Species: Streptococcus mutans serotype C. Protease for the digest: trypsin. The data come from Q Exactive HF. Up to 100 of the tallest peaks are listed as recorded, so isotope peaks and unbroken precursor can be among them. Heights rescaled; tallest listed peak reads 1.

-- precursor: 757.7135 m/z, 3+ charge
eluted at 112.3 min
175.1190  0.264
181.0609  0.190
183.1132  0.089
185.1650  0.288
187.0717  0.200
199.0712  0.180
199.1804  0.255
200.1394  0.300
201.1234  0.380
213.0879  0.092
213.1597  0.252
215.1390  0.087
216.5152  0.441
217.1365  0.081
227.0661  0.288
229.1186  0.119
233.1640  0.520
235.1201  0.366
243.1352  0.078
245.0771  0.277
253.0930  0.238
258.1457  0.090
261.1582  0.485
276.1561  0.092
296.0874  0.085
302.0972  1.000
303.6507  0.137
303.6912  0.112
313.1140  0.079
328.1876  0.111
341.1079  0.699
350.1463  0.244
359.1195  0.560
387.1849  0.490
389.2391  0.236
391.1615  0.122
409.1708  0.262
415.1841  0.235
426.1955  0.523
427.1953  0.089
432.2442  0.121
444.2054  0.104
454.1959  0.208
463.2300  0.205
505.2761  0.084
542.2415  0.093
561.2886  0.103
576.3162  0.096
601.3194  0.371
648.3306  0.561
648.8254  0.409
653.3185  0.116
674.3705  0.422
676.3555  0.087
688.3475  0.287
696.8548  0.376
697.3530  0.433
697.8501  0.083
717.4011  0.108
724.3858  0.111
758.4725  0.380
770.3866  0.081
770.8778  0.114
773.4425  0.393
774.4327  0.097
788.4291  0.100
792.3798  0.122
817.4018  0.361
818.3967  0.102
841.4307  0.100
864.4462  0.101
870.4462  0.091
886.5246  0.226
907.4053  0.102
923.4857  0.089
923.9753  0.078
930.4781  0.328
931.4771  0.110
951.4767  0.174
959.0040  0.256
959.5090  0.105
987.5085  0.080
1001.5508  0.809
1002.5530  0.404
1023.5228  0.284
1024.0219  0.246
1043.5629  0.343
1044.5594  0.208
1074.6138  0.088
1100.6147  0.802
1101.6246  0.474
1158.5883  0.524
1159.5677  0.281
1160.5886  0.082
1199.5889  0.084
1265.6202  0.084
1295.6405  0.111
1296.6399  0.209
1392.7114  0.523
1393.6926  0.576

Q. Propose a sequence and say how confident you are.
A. EDNIFIFPHDLLESPDLEK
Match confidence: 0.99

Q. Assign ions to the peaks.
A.
b2-H2O 227.0661
b2 245.0771
y2-H2O 258.1457
y2 276.1561
b3-H2O 341.1079
internal PHD 350.1463
b3 359.1195
y3 389.2391
b4-H2O 454.1959
internal PHDL 463.2300
internal PHDLL 576.3162
y5 601.3194
y11 2+ 648.3306
y17 3+ 676.3555
y6 688.3475
y12 2+ 696.8548
y12 2+ isotope 697.3530
y12 2+ 2nd isotope 697.8501
y13 2+ 770.3866
y7 817.4018
y8 930.4781
y8 isotope 931.4771
y9 1043.5629
y9 isotope 1044.5594
y10 1158.5883
y11 1295.6405
y12 1392.7114